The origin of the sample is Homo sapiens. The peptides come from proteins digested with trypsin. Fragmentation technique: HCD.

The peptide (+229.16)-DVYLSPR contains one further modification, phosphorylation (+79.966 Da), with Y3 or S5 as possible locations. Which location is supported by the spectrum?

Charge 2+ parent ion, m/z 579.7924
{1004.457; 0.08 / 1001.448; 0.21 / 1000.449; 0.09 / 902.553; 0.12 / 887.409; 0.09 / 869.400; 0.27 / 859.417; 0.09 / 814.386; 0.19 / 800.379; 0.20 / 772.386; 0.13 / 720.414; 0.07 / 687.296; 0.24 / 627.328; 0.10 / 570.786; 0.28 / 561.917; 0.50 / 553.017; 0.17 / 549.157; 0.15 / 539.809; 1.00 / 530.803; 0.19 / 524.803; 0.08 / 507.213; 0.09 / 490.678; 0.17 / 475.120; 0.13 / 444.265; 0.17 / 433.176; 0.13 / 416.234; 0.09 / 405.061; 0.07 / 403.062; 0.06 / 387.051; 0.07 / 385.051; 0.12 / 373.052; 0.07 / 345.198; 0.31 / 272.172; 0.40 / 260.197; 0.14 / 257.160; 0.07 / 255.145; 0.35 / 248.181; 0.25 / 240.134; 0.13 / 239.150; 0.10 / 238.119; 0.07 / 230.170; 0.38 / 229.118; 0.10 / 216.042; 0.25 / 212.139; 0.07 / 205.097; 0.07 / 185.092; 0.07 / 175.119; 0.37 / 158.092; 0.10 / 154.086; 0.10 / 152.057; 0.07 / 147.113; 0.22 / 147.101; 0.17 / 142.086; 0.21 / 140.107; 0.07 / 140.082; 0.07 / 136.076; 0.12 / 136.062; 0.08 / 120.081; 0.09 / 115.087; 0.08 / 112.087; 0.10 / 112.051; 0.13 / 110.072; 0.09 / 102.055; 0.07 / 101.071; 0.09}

Y3 is the site: (+229.16)-DVY(+79.97)LSPR. Evidence: b3 at 687.296 and b4 at 800.379. Fits Y3. Does not fit S5.

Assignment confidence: 99%
Explained peaks: {"y1": 175.119, "y2": 272.172, "y6": 814.386, "b1": 345.198, "b2": 444.265, "b3": 687.296, "b4": 800.379, "b5": 887.409, "y1-NH3": 158.092, "y2-NH3": 255.145, "b5-H2O": 869.400, "a4": 772.386, "a5": 859.417, "parent-H3PO4^2": 530.803, "parent-H2O^2": 570.786, "immonium R-NH3": 112.087, "immonium Y": 136.076, "immonium Y(ph)": 216.042, "whole tag": 230.170}